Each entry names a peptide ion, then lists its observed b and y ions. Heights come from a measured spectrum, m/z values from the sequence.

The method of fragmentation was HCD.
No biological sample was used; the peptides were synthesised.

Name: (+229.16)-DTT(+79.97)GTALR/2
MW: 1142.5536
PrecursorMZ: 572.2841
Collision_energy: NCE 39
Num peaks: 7
175.119 100 y1
288.203 9 y2
345.197 37 b1
359.240 13 y3
446.245 10 b2
460.288 4 y4
517.309 49 y5

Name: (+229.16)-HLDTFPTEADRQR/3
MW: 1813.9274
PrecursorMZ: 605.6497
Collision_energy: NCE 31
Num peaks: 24
175.119 50 y1
230.143 92 y3²⁺
298.174 11 b3²⁺
303.178 7 y2
323.175 23 y5²⁺
348.698 20 b4²⁺
367.229 19 b1
422.232 6 b5²⁺
459.279 7 y3
480.313 6 b2
486.746 27 y8²⁺
560.281 9 y9²⁺
574.306 9 y4
595.340 62 b3
610.805 100 y10²⁺
668.318 16 y11²⁺
696.388 28 b4
724.860 31 y12²⁺
756.886 15 b11²⁺
820.915 31 b12²⁺
843.456 39 b5
972.486 13 y8
1170.599 7 b8
1356.663 21 b10

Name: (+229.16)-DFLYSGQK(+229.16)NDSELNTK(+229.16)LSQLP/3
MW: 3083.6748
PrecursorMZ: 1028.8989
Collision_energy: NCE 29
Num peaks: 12
345.197 25 b1
492.266 8 b2
605.350 17 b3
699.395 8 b8²⁺
756.417 8 b9²⁺
768.413 8 b4
813.930 100 b10²⁺
921.967 25 b12²⁺
978.509 17 b13²⁺
1159.142 8 y17²⁺
1240.673 8 y18²⁺
1458.837 17 y11

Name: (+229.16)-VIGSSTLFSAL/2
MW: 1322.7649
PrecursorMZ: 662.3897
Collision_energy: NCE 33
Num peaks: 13
132.102 13 y1
203.139 22 y2
290.171 10 y3
329.239 8 b1
437.239 3 y4
442.323 8 b2
499.344 4 b3
586.376 10 b4
673.408 13 b5
774.456 100 b6
887.540 94 b7
1034.608 22 b8
1121.640 8 b9

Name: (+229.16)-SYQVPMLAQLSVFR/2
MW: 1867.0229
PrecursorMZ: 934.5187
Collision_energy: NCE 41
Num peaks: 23
175.119 26 y1
317.202 41 b1
322.187 6 y2
421.256 4 y3
480.266 41 b2
508.288 6 y4
581.326 7 y10²⁺
608.324 100 b3
621.372 6 y5
707.393 50 b4
749.430 3 y6
804.445 2 b5
820.468 7 y7
933.552 5 y8
935.486 20 b6
1048.570 6 b7
1064.592 3 y9
1119.607 7 b8
1161.645 56 y10
1247.666 2 b9
1260.713 10 y11
1388.772 6 y12
1551.835 5 y13

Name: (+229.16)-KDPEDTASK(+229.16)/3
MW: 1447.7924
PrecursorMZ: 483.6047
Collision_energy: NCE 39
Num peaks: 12
285.676 2 b3²⁺
350.197 1 b4²⁺
376.276 25 y1
458.235 2 b6²⁺
463.308 60 y2
473.292 100 b2
534.345 25 y3
570.345 4 b3
635.393 10 y4
699.387 9 b4
750.419 8 y5
814.414 6 b5

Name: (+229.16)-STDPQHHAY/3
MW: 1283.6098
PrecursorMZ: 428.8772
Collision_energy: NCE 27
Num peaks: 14
182.081 15 y1
253.118 6 y2
317.202 3 b1
376.677 31 y6²⁺
390.177 7 y3
418.250 10 b2
516.757 7 b7²⁺
527.236 12 y4
533.277 100 b3
552.275 6 b8²⁺
655.295 5 y5
752.347 4 y6
758.388 8 b5
895.447 6 b6